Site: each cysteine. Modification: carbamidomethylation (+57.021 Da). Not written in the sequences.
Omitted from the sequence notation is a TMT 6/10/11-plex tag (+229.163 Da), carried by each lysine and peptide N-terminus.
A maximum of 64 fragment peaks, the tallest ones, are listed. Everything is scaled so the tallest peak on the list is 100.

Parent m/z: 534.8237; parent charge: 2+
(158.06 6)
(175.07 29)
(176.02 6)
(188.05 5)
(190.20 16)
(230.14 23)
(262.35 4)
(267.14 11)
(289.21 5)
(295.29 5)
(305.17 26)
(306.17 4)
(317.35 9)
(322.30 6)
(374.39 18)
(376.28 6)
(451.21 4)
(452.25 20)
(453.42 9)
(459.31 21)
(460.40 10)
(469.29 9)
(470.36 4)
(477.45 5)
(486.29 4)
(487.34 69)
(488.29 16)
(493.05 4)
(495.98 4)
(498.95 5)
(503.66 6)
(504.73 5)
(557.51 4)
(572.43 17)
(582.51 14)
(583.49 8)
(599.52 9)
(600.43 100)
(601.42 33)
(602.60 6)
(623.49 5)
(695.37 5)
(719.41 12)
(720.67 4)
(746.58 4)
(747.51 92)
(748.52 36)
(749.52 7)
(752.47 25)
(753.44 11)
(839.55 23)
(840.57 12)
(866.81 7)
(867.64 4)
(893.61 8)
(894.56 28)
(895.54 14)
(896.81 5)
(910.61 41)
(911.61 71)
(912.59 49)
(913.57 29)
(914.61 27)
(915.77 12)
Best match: SGIIFFR, near certain
Mods: only the fixed ones | Intensity explained: 56% | Backbone bonds with an ion: 6 of 6 | Measured neutral mass: 1067.633 Da
What each peak is: 158.06 [y1-17], 175.07 [y1], 289.21 [a1], 305.17 [y2-17], 317.35 [b1], 322.30 [y2], 374.39 [b2], 451.21 [y3-18], 452.25 [y3-17], 459.31 [a3], 469.29 [y3 or b3-18], 487.34 [b3], 488.29 [b3+i], 572.43 [a4], 582.51 [y4 or b4-18], 600.43 [b4], 601.42 [b4+i], 695.37 [y5], 747.51 [b5], 748.52 [b5+i], 752.47 [y6], 753.44 [y6+i], 894.56 [b6], 895.54 [b6+i]

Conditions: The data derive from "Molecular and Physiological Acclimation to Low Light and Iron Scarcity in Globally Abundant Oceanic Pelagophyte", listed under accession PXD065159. The sample under study is from Pelagomonas calceolata. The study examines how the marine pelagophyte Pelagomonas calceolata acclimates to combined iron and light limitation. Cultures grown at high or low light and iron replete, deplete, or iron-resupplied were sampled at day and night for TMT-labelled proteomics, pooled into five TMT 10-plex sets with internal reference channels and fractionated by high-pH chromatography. Experimental condition: strain: CCMP1756; material: cells; medium: Aquil synthetic seawater; mixed conditions: iron replete, deplete and resupply at high and low light, day and night, plus pooled reference; fraction: 10. The protein sample was treated with trypsin for digestion. Spectra were recorded on LTQ Orbitrap Velos using CID fragmentation. Fragment tolerance: 0.5 m/z.